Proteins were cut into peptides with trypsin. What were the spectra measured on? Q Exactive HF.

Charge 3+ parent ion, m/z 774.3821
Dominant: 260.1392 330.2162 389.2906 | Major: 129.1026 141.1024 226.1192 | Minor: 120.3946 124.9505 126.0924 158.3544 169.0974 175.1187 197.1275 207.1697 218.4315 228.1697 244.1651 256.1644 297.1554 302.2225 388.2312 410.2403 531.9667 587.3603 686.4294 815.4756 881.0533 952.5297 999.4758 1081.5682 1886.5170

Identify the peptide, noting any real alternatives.
APQLTSQM[Oxidation]THEEHEVAKAAAR
Conf.: confident, 99%
Close rivals: none in contention

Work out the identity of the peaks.
141.1024 a2, 169.0974 b2, 175.1187 y1, 297.1554 b3, 388.2312 y4, 410.2403 b4, 587.3603 y6, 686.4294 y7, 815.4756 y8, 952.5297 y9, 1081.5682 y10